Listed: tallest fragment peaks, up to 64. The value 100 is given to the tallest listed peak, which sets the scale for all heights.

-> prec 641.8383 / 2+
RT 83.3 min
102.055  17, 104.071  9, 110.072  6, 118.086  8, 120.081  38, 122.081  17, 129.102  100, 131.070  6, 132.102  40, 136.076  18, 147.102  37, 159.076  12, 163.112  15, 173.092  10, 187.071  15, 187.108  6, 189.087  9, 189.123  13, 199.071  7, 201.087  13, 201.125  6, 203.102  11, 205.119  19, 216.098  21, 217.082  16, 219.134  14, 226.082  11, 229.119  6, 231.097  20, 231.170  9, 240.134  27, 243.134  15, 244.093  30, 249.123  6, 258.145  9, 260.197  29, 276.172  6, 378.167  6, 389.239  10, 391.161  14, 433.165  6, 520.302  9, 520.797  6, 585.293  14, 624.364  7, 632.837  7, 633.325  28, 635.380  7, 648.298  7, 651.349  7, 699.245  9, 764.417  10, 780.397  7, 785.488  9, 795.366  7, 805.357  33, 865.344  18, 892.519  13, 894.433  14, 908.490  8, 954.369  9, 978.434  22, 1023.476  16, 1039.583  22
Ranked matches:
1. NEFKEFVEKL (prob. 99%)
Mods: none | Molecular formula: C60H91N13O18 | Bond coverage: 8 of 9 | Source protein: General transcription factor 3C polypeptide 1 (GTF3C1, Q12789) | Observed mass: 1281.662 Da
Fragment matches:
- 102.06: immonium E
- 120.08: immonium F
- 132.10: y1+
- 216.10: a2+
- 226.08: b2-H2O+
- 244.09: b2+
- 260.20: y2+
- 389.24: y3+
- 391.16: b3+
- 632.84: parent-H2O++
- 633.33: parent-NH3++
- 635.38: y5+
- 648.30: b5+
- 764.42: y6+
- 795.37: b6+
- 892.52: y7+
- 894.43: b7+
- 1023.48: b8+
- 1039.58: y8+

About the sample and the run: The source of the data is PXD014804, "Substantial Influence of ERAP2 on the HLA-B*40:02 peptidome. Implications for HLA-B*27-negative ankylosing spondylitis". Sample origin: Homo sapiens. Recorded for this sample: strain: HMy2.C1R transfected with HLA-B*40:02; material: B lymphoblastoid cells; extract: HLA class I-bound peptides (W6/32 immunoaffinity, acid elution). The peptides were not produced by a protease digestion step. Instrument: Q Exactive; fragmentation: HCD.